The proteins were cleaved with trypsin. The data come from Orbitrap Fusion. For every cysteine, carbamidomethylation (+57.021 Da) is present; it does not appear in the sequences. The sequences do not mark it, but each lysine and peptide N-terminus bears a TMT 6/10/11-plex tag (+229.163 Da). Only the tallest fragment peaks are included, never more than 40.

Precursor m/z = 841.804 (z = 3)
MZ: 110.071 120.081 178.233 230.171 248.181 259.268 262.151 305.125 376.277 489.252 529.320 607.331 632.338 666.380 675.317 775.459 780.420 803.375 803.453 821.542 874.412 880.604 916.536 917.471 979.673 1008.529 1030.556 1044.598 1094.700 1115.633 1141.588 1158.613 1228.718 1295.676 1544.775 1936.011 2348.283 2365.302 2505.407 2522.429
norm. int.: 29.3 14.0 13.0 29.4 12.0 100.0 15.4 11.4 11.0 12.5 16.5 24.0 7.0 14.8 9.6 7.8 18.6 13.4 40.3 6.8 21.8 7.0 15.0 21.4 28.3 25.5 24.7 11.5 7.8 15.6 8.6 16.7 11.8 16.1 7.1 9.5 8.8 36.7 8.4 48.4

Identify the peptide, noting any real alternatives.
- FTEPVIQALHQLGVEAELSGR (0.90)

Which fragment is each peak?
632.34 [y6]; 917.47 [y9]; 1030.56 [y10]; 1158.61 [y11]; 1295.68 [y12]; 607.33 [b3]; 803.45 [b5]; 916.54 [b6]; 1044.60 [b7]; 1115.63 [b8]; 1228.72 [b9]; 1141.59 [y11-NH3]; 775.46 [a5]; 110.07 [imm. H]; 120.08 [imm. F]; 230.17 [whole tag]

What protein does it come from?
Lipoate-protein ligase LplJ (lplJ, O07608), residues 102 to 122.